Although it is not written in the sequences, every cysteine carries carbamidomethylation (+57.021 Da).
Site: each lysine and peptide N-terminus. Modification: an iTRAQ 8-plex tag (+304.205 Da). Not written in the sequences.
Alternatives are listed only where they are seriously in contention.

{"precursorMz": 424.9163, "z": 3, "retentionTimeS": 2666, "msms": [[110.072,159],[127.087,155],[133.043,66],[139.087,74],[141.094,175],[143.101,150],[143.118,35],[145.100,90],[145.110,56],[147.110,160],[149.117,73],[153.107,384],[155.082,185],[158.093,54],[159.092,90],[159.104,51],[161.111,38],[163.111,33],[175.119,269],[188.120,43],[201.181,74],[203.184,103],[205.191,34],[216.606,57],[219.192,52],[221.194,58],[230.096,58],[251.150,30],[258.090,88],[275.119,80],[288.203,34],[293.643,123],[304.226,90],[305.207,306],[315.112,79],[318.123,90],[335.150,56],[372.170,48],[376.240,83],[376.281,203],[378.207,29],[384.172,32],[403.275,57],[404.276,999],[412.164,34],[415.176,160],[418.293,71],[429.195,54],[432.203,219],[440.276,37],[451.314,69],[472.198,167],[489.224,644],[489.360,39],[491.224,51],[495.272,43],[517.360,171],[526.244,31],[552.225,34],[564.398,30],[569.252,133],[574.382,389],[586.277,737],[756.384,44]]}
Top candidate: VIGLPGPCR, very strong, 99%
PTMs: only the fixed ones
Calculated mass: 1271.7327 Da
Cleavages seen: 7 of 8
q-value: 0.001
Measured neutral mass: 1271.727 Da
Matched peaks: 127.087 is internal PG-CO, 133.043 is imm(C(cam)), 155.082 is internal PG, 158.093 is y1-NH3, 175.119 is y1, 216.606 is y3^2+, 230.096 is internal PC-CO, 258.090 is internal PC, 293.643 is y5^2+, 315.112 is internal GPC, 318.123 is y2-NH3, 335.150 is y2, 412.164 is internal PGPC, 415.176 is y3-NH3, 432.203 is y3, 472.198 is y4-NH3, 489.224 is y4, 517.360 is b2, 569.252 is y5-NH3, 574.382 is b3, 586.277 is y5, 756.384 is y7

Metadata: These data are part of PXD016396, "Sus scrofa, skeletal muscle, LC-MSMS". Source species: Sus scrofa domesticus. Recorded for this sample: run type: fraction series; strain: Duroc x Landrace x Large White crossbred; material: longissimus dorsi skeletal muscle; multiplexed diets: control (1.31% lysine), lysine deficiency (0.83% lysine), lysine rescue, pooled reference; fraction: 12. For digestion, trypsin was used. MS instrument: Orbitrap Fusion | fragmentation: HCD.